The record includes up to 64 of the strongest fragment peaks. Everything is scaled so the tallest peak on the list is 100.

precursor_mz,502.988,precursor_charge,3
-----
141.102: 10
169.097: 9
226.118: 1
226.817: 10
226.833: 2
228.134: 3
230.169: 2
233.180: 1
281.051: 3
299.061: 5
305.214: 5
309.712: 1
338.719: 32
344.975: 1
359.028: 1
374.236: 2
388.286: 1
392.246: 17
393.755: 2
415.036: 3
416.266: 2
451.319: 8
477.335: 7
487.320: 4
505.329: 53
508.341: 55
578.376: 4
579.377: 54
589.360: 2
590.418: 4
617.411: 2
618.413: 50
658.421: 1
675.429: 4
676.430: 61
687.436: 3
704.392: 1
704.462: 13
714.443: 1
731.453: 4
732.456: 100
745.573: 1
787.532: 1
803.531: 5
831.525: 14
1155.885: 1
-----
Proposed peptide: [TMTpro]-SLLNVPAGK[TMTpro] - 99%
Calculated monoisotopic mass: 1505.9427 Da | Intensity explained: 90% | Bonds covered: 8 of 8 | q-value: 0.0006 | Order not fixed by the main ion series: none
Peak labels: b4 (732.456) | y4 (676.430) | y2 (508.341) | y3 (579.377) | b2 (505.329) | b3 (618.413) | y4^2+ (338.719) | b1 (392.246) | b5 (831.525) | a4 (704.462) | int PA-28 (141.102) | int PA (169.097) | y1 (451.319) | a2 (477.335) | a5 (803.531) | intact tag (305.214) | b2-18 (487.320) | a3 (590.418) | int LN (228.134) | b4-18 (714.443) | int PAG (226.118) | y4-18 (658.421)

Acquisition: Digestion of the proteins employed trypsin. Tandem mass spectra were obtained on Orbitrap Fusion Lumos.